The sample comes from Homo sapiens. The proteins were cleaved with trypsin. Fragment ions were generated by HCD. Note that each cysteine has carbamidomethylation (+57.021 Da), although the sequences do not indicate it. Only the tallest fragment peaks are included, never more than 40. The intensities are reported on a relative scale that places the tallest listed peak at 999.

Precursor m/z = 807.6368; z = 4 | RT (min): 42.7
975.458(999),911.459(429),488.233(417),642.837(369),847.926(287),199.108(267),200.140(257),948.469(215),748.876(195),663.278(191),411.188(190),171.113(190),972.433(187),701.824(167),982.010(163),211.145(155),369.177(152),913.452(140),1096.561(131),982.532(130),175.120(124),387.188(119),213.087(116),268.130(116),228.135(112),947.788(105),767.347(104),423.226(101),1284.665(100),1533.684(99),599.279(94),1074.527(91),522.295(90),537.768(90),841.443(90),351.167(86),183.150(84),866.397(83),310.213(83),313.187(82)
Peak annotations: 175.120 -> y1 +R; 663.278 -> y5; 975.458 -> y8 +PSK; 488.233 -> y8++; 1074.527 -> y9 +V; 537.768 -> y9++; 1284.665 -> y11 +PL; 642.837 -> y11++; 748.876 -> y13++ +PD; 847.926 -> y15++ +PT; 913.452 -> y16++ +M; 947.788 -> y24+++; 199.108 -> b2 +TP; 387.188 -> b4 +ST; 701.824 -> b12++; 1533.684 -> b13 +M; 767.347 -> b13++; 866.397 -> b15++ +PT; 972.433 -> b17++ +PD; 599.279 -> y5-CH4SO; 911.459 -> y8-CH4SO; 268.130 -> b3-H2O; 369.177 -> b4-H2O; 171.113 -> a2; 183.150 -> internal PL-CO; 211.145 -> internal PL; 213.087 -> internal PD; 310.213 -> internal PLV; 313.187 -> internal PSK; 411.188 -> internal PTPD; 423.226 -> internal PDPL; 522.295 -> internal PDPLV
Proposed sequence: TPSTPQSQHFYQMPTPDPLVPSKPM(+15.99)EDR
Est. probability: 0.90
Lower-ranked matches: none found
Precursor error: +3.6 ppm; Matched intensity: 84%; Bonds covered: 10 of 27; Source protein: Mediator of RNA polymerase II transcription subunit 13 (MED13, Q9UHV7); Protein positions: 551-578; Protein's organism: Homo sapiens; Neutral mass: 3226.518 Da; Residues whose order the peaks leave open: T1-P2, S3-T4, P5-Q12, P14-T15, P16-D17, P18-L19, P21-K23, P24-D27